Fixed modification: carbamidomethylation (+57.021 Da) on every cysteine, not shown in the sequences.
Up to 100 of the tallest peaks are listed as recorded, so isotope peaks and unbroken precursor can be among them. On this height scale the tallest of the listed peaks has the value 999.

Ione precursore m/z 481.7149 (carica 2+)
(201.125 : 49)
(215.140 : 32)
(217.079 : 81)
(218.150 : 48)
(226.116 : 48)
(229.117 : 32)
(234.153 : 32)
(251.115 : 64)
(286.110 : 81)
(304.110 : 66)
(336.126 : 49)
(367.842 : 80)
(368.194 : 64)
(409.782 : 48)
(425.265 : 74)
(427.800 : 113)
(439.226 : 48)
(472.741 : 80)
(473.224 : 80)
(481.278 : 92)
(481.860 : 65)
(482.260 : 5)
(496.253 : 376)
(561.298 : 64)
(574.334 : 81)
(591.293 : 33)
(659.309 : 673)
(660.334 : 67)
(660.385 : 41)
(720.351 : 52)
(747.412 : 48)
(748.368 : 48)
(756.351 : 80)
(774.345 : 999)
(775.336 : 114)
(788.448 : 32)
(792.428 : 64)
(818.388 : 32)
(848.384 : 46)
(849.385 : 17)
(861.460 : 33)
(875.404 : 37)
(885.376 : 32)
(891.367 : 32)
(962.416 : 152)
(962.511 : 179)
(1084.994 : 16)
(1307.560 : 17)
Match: STDYGYTR
Estimated confidence: 0.99
Mods: none; Elemental formula: C41H59N11O16; Theoretical neutral mass: 961.4141 Da; Precursor error: +1.2 ppm; Explained intensity: 50%; Backbone bonds with an ion: 5 of 7; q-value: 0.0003; Observed mass: 961.415 Da
Assignments:
ion	m/z
b(3)	304.110
y(3)	439.226
y(4)	496.253
y(5)	659.309
y(6)	774.345
y(7)	875.404
precursor	962.416

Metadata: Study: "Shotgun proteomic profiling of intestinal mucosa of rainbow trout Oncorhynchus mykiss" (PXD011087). Organism(s): Oncorhynchus mykiss. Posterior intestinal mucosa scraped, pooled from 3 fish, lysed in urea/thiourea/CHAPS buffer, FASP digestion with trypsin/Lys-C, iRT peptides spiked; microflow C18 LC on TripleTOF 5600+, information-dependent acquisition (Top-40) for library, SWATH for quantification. Digestion was done with trypsin. Mass spectrometer: TripleTOF 5600.